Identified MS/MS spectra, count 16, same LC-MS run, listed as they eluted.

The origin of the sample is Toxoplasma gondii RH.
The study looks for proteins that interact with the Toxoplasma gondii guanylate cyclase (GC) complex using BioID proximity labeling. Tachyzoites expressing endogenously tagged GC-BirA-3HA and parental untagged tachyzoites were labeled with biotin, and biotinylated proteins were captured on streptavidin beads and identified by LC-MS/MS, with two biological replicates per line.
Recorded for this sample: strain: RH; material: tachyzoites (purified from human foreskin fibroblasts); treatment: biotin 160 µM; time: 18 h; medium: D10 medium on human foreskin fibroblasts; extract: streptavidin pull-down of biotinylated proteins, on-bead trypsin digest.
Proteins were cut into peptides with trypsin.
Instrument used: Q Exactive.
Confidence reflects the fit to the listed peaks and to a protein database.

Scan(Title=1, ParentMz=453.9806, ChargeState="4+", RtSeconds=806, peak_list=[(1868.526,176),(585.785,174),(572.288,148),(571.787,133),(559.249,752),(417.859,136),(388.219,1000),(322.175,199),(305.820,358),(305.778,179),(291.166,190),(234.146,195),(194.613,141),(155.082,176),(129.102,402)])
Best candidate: SREADKHFGAAPGTPGSK
Est. probability: 90%
Formula: C77H121N25O26
From protein: 60S ribosomal protein L18, putative (BN1205_007800, B6KV50)
Peak identities:
234.15,y2
291.17,y3
388.22,y4
194.61,y4++
322.18,y7++
559.25,b5
585.79,b11++
129.10,y1-H2O
155.08,internal PG

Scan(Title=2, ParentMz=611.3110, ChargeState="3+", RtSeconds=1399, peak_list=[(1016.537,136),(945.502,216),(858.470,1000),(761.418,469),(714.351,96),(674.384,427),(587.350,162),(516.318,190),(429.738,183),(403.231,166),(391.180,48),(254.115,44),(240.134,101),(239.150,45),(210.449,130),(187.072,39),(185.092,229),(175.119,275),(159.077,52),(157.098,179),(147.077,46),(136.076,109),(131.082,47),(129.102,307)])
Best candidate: QKEGQSSAASPSSAIVER
Est. probability: 99%
Formula: C74H126N24O30
From protein: Copper transport protein (BN1205_072010, B9QAP7)
Peak identities:
175.12,y1
403.23,y3
516.32,y4
587.35,y5
674.38,y6
761.42,y7
858.47,y8
429.74,y8++
945.50,y9
1016.54,y10
239.15,b2-H2O
240.13,b2-NH3
185.09,b3-NH3++
131.08,internal SA-CO
159.08,internal SA
187.07,internal EG

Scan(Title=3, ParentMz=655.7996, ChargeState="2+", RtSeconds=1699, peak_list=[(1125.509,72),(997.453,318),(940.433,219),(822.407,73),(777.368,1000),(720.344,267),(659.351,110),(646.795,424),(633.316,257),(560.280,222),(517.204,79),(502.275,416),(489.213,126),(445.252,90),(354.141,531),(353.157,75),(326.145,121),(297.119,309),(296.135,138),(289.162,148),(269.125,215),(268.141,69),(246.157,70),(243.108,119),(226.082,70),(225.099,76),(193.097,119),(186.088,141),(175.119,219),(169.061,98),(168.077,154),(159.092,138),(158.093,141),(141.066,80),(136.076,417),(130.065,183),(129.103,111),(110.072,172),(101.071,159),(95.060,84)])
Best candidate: QGGAGYGSMGGVGGR
Est. probability: 99%
Formula: C52H83N19O19S
From protein: RNA helicase (BN1205_067220, B9PMM2)
Peak identities:
175.12,y1
289.16,y3
445.25,y5
502.28,y6
633.32,y7
720.34,y8
777.37,y9
940.43,y10
997.45,y11
1125.51,y13
186.09,b2
243.11,b3
168.08,b2-H2O
169.06,b2-NH3
225.10,b3-H2O
226.08,b3-NH3
296.14,b4-H2O
297.12,b4-NH3
353.16,b5-H2O
354.14,b5-NH3
517.20,b6-NH3
101.07,a1
158.09,a2
646.80,parent-H2O++
136.08,imm(Y)

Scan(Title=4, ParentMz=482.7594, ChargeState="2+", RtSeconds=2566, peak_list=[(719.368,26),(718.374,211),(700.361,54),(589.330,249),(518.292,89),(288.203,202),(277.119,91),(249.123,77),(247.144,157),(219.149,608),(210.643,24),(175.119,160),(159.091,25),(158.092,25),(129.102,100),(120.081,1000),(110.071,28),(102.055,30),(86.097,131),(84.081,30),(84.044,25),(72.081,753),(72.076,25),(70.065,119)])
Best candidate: VFEATELR
Est. probability: 99%
Formula: C43H69N11O14
From protein: Acetyl-coA carboxylase (BN1205_071180, V4YZX5)
Peak identities:
175.12,y1
288.20,y2
518.29,y4
589.33,y5
718.37,y6
247.14,b2
158.09,y1-NH3
700.36,y6-H2O
219.15,a2
249.12,internal FE-CO
277.12,internal FE
72.08,imm(V)
84.04,imm(E-H2O)
86.10,imm(L/I)
102.06,imm(E)
120.08,imm(F)

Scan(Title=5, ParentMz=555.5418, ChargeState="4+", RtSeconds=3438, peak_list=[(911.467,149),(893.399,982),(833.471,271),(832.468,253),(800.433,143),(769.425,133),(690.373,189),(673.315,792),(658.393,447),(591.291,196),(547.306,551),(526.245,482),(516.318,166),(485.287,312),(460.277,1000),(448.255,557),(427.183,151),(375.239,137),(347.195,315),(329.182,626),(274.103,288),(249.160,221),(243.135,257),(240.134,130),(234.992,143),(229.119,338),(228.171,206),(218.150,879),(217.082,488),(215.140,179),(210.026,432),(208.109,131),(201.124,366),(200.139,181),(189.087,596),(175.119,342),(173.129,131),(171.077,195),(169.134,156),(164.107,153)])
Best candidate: VKFTVDC(+57.02)QKPVDDNIIEAK
Est. probability: 90%
Formula: C97H159N25O32S
From protein: Large ribosomal subunit protein eL22 (BN1205_091810, B9PNF3)
Peak identities:
218.15,y2
347.20,y3
460.28,y4
228.17,b2
375.24,b3
200.14,y2-H2O
201.12,y2-NH3
329.18,y3-H2O
427.18,internal PVDD

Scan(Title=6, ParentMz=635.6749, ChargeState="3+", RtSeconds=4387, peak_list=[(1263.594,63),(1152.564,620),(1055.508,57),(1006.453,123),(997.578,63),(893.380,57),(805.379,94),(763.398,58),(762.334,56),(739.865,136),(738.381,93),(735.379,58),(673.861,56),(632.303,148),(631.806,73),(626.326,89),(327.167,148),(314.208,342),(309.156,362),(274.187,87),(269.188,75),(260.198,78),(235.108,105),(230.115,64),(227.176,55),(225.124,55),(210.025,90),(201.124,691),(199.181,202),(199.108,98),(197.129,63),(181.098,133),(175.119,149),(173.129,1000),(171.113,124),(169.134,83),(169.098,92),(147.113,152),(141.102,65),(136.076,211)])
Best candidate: SLIIPTQPYEEKDMLK
Est. probability: 99%
Formula: C86H141N19O27S
From protein: RuvB-like helicase (BN1205_082720, B9PTV9)
Peak identities:
147.11,y1
260.20,y2
763.40,y6
1055.51,y8
1152.56,y9
739.87,y12++
201.12,b2
314.21,b3
1263.59,y10-NH3
631.81,y10-H2O++
632.30,y10-NH3++
173.13,a2
171.11,internal PT-CO
181.10,internal PT-H2O
199.11,internal PT
199.18,internal LI-CO
227.18,internal LI
230.12,internal TQ
309.16,internal PTQ-H2O
327.17,internal PTQ
762.33,internal PYEEKD
136.08,imm(Y)

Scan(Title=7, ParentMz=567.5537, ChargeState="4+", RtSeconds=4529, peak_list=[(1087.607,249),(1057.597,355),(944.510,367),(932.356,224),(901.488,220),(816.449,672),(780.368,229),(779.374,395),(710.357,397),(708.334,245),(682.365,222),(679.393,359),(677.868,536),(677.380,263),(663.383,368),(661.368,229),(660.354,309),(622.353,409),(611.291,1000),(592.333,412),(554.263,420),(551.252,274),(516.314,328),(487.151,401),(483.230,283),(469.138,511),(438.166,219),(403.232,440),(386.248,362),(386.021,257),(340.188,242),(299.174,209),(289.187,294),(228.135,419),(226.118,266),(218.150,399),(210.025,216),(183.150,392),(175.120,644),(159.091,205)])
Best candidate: NPDAGVATAVQSVIQHQTFKR
Est. probability: 90%
Formula: C98H159N31O31
Peak identities:
175.12,y1
679.39,y5
816.45,y6
944.51,y7
1057.60,y8
622.35,y10++
554.26,b6
677.38,y11-H2O++
677.87,y11-NH3++
438.17,b5-NH3
708.33,b8-H2O
779.37,b9-H2O
228.14,internal AGV
299.17,internal AVQ

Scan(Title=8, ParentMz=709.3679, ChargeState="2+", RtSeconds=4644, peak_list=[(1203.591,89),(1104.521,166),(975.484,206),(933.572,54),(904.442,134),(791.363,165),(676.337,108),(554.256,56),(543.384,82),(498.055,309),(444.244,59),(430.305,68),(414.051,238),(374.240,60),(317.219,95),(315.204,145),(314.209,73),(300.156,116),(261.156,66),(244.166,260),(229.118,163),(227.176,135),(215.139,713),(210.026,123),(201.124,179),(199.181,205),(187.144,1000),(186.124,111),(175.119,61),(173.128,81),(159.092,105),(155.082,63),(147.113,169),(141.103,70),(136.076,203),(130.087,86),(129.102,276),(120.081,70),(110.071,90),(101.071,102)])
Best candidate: TLVEALDTMEAPK
Est. probability: 99%
Formula: C61H104N14O22S
From protein: Elongation factor 1-alpha (BN1205_013060, A0A0F7US18)
Peak identities:
147.11,y1
244.17,y2
315.20,y3
444.24,y4
676.34,y6
791.36,y7
904.44,y8
975.48,y9
1104.52,y10
1203.59,y11
215.14,b2
314.21,b3
129.10,y1-H2O
130.09,y1-NH3
187.14,a2
201.12,internal VE-CO
229.12,internal VE
300.16,internal VEA

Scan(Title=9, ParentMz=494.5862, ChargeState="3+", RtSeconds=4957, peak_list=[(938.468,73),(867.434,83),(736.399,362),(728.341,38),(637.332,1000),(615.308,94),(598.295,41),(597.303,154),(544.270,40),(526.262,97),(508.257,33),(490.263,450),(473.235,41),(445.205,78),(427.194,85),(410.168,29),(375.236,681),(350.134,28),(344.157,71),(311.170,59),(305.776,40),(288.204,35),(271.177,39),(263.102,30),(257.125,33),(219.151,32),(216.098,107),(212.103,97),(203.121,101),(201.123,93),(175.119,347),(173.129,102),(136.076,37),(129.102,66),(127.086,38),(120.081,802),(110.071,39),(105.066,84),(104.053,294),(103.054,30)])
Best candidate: SQQTVAMVFDSIR
Est. probability: 99%
Formula: C63H104N18O21S
From protein: Acetyl-coA carboxylase (BN1205_071180, V4YZX5)
Peak identities:
175.12,y1
288.20,y2
375.24,y3
490.26,y4
637.33,y5
736.40,y6
867.43,y7
938.47,y8
216.10,b2
344.16,b3
445.21,b4
544.27,b5
615.31,b6
271.18,y2-NH3
473.24,y4-NH3
427.19,b4-H2O
526.26,b5-H2O
597.30,b6-H2O
728.34,b7-H2O
173.13,internal TV-CO
201.12,internal TV
257.13,internal QQ
263.10,internal FD
350.13,internal FDS
104.05,imm(M)
120.08,imm(F)

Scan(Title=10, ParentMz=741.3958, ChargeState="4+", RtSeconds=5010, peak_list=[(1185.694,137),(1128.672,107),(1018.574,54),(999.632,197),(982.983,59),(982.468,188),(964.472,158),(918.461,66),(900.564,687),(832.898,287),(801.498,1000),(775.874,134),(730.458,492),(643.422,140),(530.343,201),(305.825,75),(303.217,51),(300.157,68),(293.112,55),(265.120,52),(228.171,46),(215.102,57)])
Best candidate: KVDVLTEQGDHDAAANLGEVVASLQVKR
Est. probability: 90%
Formula: C126H212N38O44
From protein: Putative U1 snRNP-associated protein Usp106 (BN1205_071760, B9PLM3)
Peak identities:
303.22,y2
530.34,y4
643.42,y5
730.46,y6
801.50,y7
900.56,y8
999.63,y9
1128.67,y10
1185.69,y11
228.17,b2
775.87,b15++
832.90,b16++
982.47,b19++
215.10,internal VD
300.16,internal LGE

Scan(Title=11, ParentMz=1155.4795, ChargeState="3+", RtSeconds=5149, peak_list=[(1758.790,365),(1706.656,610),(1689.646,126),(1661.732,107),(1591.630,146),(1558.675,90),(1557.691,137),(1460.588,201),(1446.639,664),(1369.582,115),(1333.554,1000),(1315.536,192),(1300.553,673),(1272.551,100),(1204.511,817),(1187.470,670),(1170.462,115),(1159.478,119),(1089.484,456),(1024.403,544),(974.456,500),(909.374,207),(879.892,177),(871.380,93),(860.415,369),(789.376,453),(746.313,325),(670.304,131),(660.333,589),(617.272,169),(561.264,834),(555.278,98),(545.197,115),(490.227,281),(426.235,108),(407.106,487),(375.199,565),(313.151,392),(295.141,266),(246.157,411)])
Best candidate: NTTYHEYDYLC(+57.02)MDPSQLEDDNAEVADEAR
Est. probability: 99%
Formula: C144H210N38O58S2
From protein: HEAT repeat-containing protein (BN1205_037700, A0A0F7V611)
Peak identities:
246.16,y2
375.20,y3
490.23,y4
561.26,y5
660.33,y6
789.38,y7
860.42,y8
974.46,y9
1089.48,y10
1204.51,y11
1333.55,y12
1446.64,y13
1661.73,y15
1758.79,y16
879.89,y16++
617.27,b5
746.31,b6
909.37,b7
1024.40,b8
1187.47,b9
1300.55,b10
1460.59,b11
1591.63,b12
1706.66,b13
1315.54,y12-H2O
871.38,y16-NH3++
1159.48,a9
1272.55,a10
295.14,internal PSQ-H2O
313.15,internal PSQ
407.11,internal C(+57.02)MD
426.24,internal PSQL
545.20,internal HEYD
555.28,internal PSQLE
670.30,internal PSQLED

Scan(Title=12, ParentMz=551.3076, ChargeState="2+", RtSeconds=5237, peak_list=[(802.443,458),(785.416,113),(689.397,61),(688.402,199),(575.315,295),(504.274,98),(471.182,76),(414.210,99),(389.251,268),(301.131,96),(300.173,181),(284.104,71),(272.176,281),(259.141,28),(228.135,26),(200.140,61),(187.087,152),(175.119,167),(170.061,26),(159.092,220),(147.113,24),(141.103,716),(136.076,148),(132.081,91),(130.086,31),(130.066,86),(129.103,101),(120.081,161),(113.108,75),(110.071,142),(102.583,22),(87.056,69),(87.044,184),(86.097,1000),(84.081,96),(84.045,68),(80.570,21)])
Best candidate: IWNLADLTR
Est. probability: 99%
Formula: C50H80N14O14
Peak identities:
175.12,y1
389.25,y3
504.27,y4
575.32,y5
688.40,y6
802.44,y7
300.17,b2
414.21,b3
259.14,y2-NH3
785.42,y7-NH3
272.18,a2
200.14,internal NL-CO
228.14,internal NL
301.13,internal WN
86.10,imm(L/I)
87.06,imm(N)
159.09,imm(W)

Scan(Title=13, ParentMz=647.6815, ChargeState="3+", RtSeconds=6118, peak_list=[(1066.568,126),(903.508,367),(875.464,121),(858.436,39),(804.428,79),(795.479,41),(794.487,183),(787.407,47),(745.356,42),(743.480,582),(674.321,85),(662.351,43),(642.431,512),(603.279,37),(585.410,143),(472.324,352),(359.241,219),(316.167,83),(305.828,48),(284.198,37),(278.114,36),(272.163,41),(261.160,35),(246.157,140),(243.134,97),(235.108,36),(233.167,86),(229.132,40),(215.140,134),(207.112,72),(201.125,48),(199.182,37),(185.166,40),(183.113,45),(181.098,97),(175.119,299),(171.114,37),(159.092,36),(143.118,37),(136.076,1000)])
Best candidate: IGLTNYAAAYC(+57.02)TGLLLAR
Est. probability: 99%
Formula: C87H141N23O25S
From protein: Ribosomal protein L5, putative (BN1205_011140, B9PV52)
Peak identities:
175.12,y1
246.16,y2
359.24,y3
472.32,y4
585.41,y5
642.43,y6
743.48,y7
903.51,y8
1066.57,y9
171.11,b2
284.20,b3
662.35,b6
804.43,b8
875.46,b9
229.13,y2-NH3
787.41,b8-NH3
858.44,b9-NH3
143.12,a2
207.11,internal YA-CO
215.14,internal LT
235.11,internal YA
272.16,internal GLT
278.11,internal NY
136.08,imm(Y)

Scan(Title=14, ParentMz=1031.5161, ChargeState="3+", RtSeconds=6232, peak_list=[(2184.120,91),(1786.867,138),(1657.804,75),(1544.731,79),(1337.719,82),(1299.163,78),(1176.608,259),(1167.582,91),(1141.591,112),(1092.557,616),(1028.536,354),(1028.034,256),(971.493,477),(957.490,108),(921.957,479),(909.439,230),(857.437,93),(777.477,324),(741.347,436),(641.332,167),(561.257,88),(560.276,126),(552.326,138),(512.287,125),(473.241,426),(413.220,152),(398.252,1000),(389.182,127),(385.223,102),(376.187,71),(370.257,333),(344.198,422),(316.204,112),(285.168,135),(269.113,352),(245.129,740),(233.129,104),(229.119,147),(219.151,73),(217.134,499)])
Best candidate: RQIPGPKPGC(+57.02)FVSGTMEVLEPAPFVESY
Est. probability: 90%
Formula: C140H214N34O41S2
From protein: Ribosomal protein L21, putative (BN1205_006195, A0A125YMU1)
Peak identities:
269.11,y2
741.35,y6
909.44,y8
285.17,b2
398.25,b3
552.33,b5
777.48,b7
1337.72,b12
857.44,b16++
921.96,b17++
971.49,b18++
1028.03,b19++
2184.12,b20
1092.56,b20++
1176.61,b22++
370.26,a3
217.13,internal PF-CO
229.12,internal EV
245.13,internal PF
344.20,internal PFV
376.19,internal FVE
413.22,internal PAPF
473.24,internal PFVE
512.29,internal PAPFV
560.28,internal PFVES
641.33,internal PAPFVE
1028.54,b19++ isotope

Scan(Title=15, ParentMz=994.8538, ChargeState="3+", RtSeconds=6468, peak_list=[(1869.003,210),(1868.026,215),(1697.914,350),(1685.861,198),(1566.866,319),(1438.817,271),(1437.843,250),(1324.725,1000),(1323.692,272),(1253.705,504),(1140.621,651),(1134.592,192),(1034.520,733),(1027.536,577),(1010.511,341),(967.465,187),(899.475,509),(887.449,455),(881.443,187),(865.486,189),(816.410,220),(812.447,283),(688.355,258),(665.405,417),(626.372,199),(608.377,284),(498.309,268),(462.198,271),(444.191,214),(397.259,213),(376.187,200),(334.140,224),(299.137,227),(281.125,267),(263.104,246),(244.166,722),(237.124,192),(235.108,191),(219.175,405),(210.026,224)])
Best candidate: AGSTYIFDFLGLMEIALLQSWQTHLK
Est. probability: 99%
Formula: C140H212N32O38S
Peak identities:
397.26,y3
498.31,y4
626.37,y5
812.45,y6
899.48,y7
1027.54,y8
1140.62,y9
1253.71,y10
1324.73,y11
1437.84,y12
1566.87,y13
1697.91,y14
1868.03,y16
1010.51,y8-NH3
299.14,b4-H2O
462.20,b5-H2O
235.11,internal FD-CO
263.10,internal FD
376.19,internal IFD

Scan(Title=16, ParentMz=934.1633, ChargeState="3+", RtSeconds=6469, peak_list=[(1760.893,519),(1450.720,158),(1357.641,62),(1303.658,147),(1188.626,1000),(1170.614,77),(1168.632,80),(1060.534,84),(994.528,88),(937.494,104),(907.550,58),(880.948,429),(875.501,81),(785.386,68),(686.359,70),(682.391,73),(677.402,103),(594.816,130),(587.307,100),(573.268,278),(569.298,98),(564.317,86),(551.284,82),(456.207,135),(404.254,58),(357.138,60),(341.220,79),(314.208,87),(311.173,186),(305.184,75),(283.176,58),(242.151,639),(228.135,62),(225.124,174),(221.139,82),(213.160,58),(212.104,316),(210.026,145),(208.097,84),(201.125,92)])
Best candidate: LQVDGTTVLLPNVFDPSELRSDVTGK
Est. probability: 90%
Formula: C123H202N32O42
Peak identities:
305.18,y3
404.25,y4
875.50,y8
1188.63,y11
594.82,y11++
1303.66,y12
1450.72,y13
1760.89,y16
880.95,y16++
937.49,y17++
242.15,b2
341.22,b3
1170.61,y11-H2O
225.12,b2-NH3
201.13,internal TV
212.10,internal PN
213.16,internal VL
228.14,internal QV
311.17,internal PNV
314.21,internal TVL
573.27,internal PNVFD